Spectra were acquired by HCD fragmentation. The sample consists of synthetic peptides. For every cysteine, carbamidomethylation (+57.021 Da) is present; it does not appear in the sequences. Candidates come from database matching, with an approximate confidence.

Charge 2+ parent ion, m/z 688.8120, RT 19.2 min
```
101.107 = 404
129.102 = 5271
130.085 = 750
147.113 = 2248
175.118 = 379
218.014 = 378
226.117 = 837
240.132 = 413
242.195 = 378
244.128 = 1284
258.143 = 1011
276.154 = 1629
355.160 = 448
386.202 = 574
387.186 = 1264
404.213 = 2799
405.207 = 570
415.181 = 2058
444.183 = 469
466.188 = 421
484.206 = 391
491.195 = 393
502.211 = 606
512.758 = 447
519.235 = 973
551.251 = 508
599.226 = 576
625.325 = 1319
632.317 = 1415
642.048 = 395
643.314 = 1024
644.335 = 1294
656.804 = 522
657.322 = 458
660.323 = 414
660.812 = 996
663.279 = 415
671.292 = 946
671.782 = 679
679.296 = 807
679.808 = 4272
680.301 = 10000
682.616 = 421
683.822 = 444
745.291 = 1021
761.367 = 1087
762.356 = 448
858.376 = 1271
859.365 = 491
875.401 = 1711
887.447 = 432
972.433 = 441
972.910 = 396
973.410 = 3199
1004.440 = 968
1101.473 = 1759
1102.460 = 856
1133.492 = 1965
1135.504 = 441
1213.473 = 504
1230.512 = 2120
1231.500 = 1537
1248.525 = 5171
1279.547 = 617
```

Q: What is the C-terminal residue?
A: Lysine (K)

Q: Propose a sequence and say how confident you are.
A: KDEENELDQEK, 99%

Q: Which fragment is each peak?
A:
m/z 101.107: a1
m/z 129.102: y1-H2O
m/z 130.085: y1-NH3
m/z 147.113: y1
m/z 226.117: b2-H2O
m/z 244.128: b2
m/z 258.143: y2-H2O
m/z 276.154: y2
m/z 355.160: b3-H2O
m/z 386.202: y3-H2O
m/z 387.186: y3-NH3
m/z 404.213: y3
m/z 484.206: b4-H2O
m/z 502.211: b4
m/z 519.235: y4
m/z 599.226: b5-NH3
m/z 632.317: y5
m/z 679.808: parent-H2O²⁺
m/z 680.301: parent-NH3²⁺
m/z 745.291: b6
m/z 761.367: y6
m/z 858.376: b7
m/z 875.401: y7
m/z 973.410: b8
m/z 1004.440: y8
m/z 1101.473: b9
m/z 1133.492: y9
m/z 1213.473: b10-NH3
m/z 1230.512: b10
m/z 1231.500: y10-NH3
m/z 1248.525: y10

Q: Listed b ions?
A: b2, b4, b6, b7, b8, b9 and b10.

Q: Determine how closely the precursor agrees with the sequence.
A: Error in ppm: -0.6 (calculated m/z 688.8124).

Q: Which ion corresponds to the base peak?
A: The identity of the m/z 680.301 peak is parent-NH3²⁺: the whole peptide after loss of ammonia.